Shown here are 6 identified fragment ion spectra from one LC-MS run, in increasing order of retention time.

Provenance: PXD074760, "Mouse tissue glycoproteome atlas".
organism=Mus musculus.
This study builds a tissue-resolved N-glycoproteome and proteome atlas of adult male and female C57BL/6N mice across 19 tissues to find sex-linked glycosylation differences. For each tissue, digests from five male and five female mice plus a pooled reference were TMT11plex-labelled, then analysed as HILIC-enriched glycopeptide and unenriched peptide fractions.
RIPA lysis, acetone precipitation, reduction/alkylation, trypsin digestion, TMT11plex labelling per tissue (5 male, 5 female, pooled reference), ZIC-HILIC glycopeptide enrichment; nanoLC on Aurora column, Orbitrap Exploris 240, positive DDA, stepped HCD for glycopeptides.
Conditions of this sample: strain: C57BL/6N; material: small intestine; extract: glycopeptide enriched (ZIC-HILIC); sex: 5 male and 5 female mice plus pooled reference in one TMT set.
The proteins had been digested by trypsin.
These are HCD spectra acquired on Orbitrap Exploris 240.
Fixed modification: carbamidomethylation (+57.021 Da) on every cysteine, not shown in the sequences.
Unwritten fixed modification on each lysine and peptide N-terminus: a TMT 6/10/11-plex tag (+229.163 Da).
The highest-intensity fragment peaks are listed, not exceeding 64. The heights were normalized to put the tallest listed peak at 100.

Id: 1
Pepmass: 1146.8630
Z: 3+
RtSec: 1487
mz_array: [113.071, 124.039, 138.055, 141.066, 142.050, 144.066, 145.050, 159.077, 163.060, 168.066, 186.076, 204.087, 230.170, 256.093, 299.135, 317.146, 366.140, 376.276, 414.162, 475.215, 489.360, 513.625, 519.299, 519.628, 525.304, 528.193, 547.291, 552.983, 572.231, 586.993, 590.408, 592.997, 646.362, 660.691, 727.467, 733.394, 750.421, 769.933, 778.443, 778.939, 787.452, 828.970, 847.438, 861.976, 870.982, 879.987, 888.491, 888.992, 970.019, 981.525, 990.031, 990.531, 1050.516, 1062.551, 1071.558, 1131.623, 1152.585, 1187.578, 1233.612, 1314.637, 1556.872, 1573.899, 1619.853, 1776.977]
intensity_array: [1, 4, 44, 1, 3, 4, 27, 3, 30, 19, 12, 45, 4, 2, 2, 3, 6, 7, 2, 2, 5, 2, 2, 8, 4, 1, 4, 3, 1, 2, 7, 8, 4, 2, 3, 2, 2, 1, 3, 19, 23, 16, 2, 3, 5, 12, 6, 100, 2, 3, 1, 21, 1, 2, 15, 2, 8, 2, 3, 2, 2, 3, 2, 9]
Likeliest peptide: STEVSNHTLK with an N-glycan of about 1865 Da, composition not settled [fairly confident]
Assigned peaks: 138.06: oxonium HexNAc fragment, 144.07: oxonium HexNAc fragment, 168.07: oxonium HexNAc-2H2O, 186.08: oxonium HexNAc-H2O, 204.09: oxonium HexNAc, 230.17: tag ion, 366.14: oxonium HexHexNAc, 376.28: y(1), 489.36: y(2), 525.30: Y0+++, 528.19: oxonium Hex2HexNAc, 547.29: b(3), 590.41: y(3), 593.00: Y1+++, 646.36: b(4), 660.69: Y2+++, 727.47: y(4), 733.39: b(5), 787.45: Y0++, 847.44: b(6), 888.99: Y1++, 990.53: Y2++, 1071.56: Y3++, 1152.59: Y4++, 1233.61: Y5++, 1573.90: Y0, 1776.98: Y1

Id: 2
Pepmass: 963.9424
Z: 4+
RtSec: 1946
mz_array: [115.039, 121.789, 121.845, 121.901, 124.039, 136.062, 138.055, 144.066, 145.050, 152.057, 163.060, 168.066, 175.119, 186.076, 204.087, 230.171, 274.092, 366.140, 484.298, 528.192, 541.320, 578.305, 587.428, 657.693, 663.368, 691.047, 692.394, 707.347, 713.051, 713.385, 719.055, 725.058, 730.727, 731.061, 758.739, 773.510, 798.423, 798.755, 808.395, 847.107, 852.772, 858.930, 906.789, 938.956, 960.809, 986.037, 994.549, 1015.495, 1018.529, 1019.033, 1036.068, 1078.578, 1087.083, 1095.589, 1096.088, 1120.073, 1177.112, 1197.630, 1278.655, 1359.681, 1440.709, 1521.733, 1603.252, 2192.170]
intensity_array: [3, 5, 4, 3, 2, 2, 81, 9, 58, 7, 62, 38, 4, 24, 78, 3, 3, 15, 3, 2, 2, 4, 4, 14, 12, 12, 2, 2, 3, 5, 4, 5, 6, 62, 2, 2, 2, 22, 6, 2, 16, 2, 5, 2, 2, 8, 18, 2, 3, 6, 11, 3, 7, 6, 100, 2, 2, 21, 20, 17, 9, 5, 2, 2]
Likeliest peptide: KWGHNVTEFQQR plus an N-glycan near 1865 Da; its composition is open [fairly confident]
Assigned peaks: 138.06: oxonium HexNAc fragment, 144.07: oxonium HexNAc fragment, 168.07: oxonium HexNAc-2H2O, 175.12: y(1), 186.08: oxonium HexNAc-H2O, 204.09: oxonium HexNAc, 230.17: tag ion, 366.14: oxonium HexHexNAc, 484.30: b(4)++, 528.19: oxonium Hex2HexNAc, 541.32: b(5)++, 578.31: y(4), 587.43: b(1), 663.37: Y0+++, 707.35: y(5), 731.06: Y1+++, 773.51: b(2), 798.76: Y2+++, 808.40: y(6), 852.77: Y3+++, 906.79: Y4+++, 960.81: Y5+++, 994.55: Y0++, 1096.09: Y1++, 1197.63: Y2++, 1278.66: Y3++, 1359.68: Y4++, 1440.71: Y5++

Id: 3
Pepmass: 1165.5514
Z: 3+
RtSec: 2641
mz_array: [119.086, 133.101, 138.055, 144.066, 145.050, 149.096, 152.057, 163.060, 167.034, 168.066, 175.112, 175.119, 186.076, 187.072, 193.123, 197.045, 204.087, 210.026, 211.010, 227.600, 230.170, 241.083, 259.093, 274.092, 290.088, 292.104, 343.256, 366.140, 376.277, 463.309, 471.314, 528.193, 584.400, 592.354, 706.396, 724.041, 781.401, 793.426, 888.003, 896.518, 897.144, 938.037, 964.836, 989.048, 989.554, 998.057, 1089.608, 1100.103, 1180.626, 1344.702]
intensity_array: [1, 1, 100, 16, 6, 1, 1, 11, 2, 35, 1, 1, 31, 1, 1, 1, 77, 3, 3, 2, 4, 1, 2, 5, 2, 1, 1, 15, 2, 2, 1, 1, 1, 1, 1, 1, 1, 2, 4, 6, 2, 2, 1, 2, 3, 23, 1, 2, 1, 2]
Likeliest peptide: LGAINSTLSNESK plus an N-glycan near 1703 Da; its composition is open [fairly confident]
Assigned peaks: 138.06: oxonium HexNAc fragment, 144.07: oxonium HexNAc fragment, 168.07: oxonium HexNAc-2H2O, 186.08: oxonium HexNAc-H2O, 204.09: oxonium HexNAc, 230.17: tag ion, 343.26: b(1), 366.14: oxonium HexHexNAc, 376.28: y(1), 463.31: y(2), 471.31: b(3), 528.19: oxonium Hex2HexNAc, 584.40: b(4), 592.35: y(3), 706.40: y(4), 793.43: y(5), 896.52: Y0++, 989.55: y(7)-H2O, 998.06: Y1++, 1180.63: Y3++

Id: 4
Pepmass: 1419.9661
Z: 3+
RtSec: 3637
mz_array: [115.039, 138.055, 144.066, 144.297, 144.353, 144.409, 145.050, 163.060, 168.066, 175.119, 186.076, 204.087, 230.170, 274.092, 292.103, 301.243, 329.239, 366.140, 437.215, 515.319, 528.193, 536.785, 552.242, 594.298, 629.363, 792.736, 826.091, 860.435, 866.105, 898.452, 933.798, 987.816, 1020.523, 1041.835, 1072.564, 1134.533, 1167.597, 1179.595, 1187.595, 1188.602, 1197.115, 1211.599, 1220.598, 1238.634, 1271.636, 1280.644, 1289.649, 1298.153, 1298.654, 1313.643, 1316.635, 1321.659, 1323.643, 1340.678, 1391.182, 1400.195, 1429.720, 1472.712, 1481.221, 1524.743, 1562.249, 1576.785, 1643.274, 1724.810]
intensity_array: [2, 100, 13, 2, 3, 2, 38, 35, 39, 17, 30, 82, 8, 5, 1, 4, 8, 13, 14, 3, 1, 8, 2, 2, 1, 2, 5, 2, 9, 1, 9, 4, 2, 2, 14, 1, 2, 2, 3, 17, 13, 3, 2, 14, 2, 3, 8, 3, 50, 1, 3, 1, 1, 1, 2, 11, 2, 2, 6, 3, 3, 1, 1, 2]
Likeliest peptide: VWNSTFIEDYKDFDR, glycosylated (about 1865 Da of glycan, composition uncertain) [fairly confident]
Assigned peaks: 138.06: oxonium HexNAc fragment, 144.07: oxonium HexNAc fragment, 168.07: oxonium HexNAc-2H2O, 175.12: y(1), 186.08: oxonium HexNAc-H2O, 204.09: oxonium HexNAc, 230.17: tag ion, 301.24: a(1), 329.24: b(1), 366.14: oxonium HexHexNAc, 437.22: y(3), 515.32: b(2), 528.19: oxonium Hex2HexNAc, 536.79: y(6)++, 552.24: y(4), 594.30: y(7)++, 629.36: b(3), 866.11: Y1+++, 933.80: Y2+++, 987.82: Y3+++, 1041.84: Y4+++, 1072.56: y(6), 1187.60: y(7), 1197.12: Y0++, 1298.65: Y1++, 1316.64: y(8), 1321.66: b(9), 1400.20: Y2++, 1429.72: y(9), 1481.22: Y3++, 1562.25: Y4++, 1576.79: y(10), 1643.27: Y5++

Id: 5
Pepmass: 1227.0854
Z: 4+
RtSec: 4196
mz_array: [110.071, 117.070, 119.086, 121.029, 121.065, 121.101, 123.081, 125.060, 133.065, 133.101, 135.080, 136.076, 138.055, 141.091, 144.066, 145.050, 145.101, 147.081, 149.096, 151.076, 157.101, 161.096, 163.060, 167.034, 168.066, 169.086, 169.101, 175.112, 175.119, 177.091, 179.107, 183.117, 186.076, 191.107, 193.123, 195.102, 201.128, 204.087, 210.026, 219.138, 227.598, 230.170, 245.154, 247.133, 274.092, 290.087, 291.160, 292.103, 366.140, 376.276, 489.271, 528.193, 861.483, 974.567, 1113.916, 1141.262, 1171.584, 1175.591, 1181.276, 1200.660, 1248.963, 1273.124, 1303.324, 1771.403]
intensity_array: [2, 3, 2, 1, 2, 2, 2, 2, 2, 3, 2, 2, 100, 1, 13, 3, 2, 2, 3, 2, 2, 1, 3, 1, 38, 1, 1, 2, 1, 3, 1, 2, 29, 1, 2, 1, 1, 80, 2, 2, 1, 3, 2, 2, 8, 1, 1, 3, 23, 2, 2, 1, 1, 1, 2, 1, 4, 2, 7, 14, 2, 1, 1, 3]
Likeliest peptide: VCFPNKTATCWSLDPELTNILASSR carrying about 1566 Da of N-glycan of unsettled composition, taking the precursor as the M+1 isotope peak [fairly confident]
Assigned peaks: 138.06: oxonium HexNAc fragment, 144.07: oxonium HexNAc fragment, 168.07: oxonium HexNAc-2H2O, 175.12: y(1), 186.08: oxonium HexNAc-H2O, 204.09: oxonium HexNAc, 230.17: tag ion, 366.14: oxonium HexHexNAc, 489.27: b(2), 528.19: oxonium Hex2HexNAc, 861.48: y(8), 974.57: y(9), 1181.28: Y1+++, 1200.66: y(11), 1248.96: Y2+++, 1771.40: Y1++

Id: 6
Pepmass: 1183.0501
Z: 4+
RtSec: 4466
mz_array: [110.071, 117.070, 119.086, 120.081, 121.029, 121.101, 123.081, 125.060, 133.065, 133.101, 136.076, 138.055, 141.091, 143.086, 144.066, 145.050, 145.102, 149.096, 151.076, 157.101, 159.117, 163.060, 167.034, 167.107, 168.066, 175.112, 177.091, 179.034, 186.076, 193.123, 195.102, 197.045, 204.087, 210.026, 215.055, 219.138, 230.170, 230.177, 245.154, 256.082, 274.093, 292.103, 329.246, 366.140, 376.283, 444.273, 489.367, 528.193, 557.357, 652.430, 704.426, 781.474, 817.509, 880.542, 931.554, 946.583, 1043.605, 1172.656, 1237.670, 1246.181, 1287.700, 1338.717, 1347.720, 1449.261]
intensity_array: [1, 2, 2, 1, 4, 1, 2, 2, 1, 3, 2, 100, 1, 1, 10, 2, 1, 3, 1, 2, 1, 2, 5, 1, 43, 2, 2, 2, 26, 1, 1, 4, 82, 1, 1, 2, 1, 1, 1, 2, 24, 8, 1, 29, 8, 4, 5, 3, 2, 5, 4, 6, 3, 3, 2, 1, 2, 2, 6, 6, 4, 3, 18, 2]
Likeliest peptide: VDLFLNGTTEEYVEYLK plus an N-glycan near 2238 Da; its composition is open [fairly confident]
Assigned peaks: 120.08: F immonium, 136.08: Y immonium, 138.06: oxonium HexNAc fragment, 144.07: oxonium HexNAc fragment, 168.07: oxonium HexNAc-2H2O, 186.08: oxonium HexNAc-H2O, 204.09: oxonium HexNAc, 274.09: oxonium NeuAc-H2O, 292.10: oxonium NeuAc, 366.14: oxonium HexHexNAc, 376.28: y(1), 444.27: b(2), 489.37: y(2), 528.19: oxonium Hex2HexNAc, 557.36: b(3), 652.43: y(3), 704.43: b(4), 781.47: y(4), 817.51: b(5), 880.54: y(5), 931.55: b(6), 1043.61: y(6), 1172.66: y(7), 1246.18: Y0++, 1347.72: Y1++, 1449.26: Y2++